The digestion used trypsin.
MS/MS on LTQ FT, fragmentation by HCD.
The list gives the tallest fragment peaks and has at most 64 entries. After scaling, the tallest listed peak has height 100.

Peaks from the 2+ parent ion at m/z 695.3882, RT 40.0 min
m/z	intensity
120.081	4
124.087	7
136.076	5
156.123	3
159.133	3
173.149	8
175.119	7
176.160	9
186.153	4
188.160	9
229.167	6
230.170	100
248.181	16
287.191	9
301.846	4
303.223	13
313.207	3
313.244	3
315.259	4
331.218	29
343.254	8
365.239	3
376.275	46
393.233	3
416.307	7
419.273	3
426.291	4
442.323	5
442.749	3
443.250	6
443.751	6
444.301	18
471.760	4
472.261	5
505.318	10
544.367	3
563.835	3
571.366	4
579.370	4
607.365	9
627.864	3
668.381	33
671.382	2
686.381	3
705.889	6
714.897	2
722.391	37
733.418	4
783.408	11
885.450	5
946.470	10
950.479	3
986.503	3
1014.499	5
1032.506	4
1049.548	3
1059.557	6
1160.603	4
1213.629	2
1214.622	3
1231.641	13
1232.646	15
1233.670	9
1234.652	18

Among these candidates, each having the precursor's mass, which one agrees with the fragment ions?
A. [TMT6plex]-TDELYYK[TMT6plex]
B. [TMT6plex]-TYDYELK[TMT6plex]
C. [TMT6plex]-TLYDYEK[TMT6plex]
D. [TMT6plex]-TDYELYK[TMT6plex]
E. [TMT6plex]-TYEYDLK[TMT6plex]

Choose C, [TMT6plex]-TLYDYEK[TMT6plex].

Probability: 0.99
Assignments:
376.275 y1
505.318 y2
668.381 y3
783.408 y4
946.470 y5
1059.557 y6
331.218 b1
444.301 b2
607.365 b3
722.391 b4
885.450 b5
1014.499 b6
426.291 b2-H2O
303.223 a1
416.307 a2
579.370 a3
986.503 a6
686.381 precursor-H2O++
136.076 imm Y
230.170 tag ion